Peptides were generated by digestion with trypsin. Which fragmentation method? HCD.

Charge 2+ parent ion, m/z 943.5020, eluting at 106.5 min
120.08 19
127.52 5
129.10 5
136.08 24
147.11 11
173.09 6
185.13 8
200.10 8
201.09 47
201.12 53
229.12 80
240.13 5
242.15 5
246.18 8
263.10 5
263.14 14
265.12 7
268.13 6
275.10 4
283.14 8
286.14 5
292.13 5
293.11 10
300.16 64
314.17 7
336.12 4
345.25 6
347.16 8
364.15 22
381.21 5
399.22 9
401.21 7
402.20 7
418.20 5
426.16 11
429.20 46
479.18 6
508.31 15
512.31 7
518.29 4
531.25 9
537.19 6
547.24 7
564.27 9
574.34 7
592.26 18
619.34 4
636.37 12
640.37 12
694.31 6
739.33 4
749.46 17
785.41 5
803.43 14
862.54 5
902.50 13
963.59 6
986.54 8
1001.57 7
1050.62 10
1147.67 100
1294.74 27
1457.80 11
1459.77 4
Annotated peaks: 120.08 immonium F, 129.10 y1-H2O, 136.08 immonium Y, 147.11 y1, 173.09 int(AE-CO), 185.13 int(LA), 201.09 int(AE), 201.12 a2, 229.12 b2, 242.15 int(LQ), 246.18 y2, 263.14 int(YV), 265.12 int(EY-CO), 268.13 int(PST-H2O), 275.10 int(EY-H2O), 286.14 int(PST), 292.13 int(QY), 293.11 int(EY), 300.16 b3, 314.17 int(LAE), 345.25 y3, 364.15 int(AEY), 399.22 int(PSTI), 401.21 a4, 429.20 b4, 508.31 y4, 512.31 int(PSTIL), 518.29 int(ILQY), 564.27 a5, 574.34 y10++, 592.26 b5, 619.34 y5-NH3, 636.37 y5, 640.37 int(PSTILQ), 739.33 b6, 749.46 y6, 785.41 y13-NH3++, 862.54 y7, 963.59 y8, 1050.62 y9, 1147.67 y10, 1294.74 y11, 1457.80 y12
Putative peptide: DLAEYFPSTILQYVVK - very strong, 99%
Mods: none
Molecular formula: C90H136N18O26
Monoisotopic mass: 1884.9873 Da
Cleavages seen: 14 of 15
Neutral mass: 1884.989 Da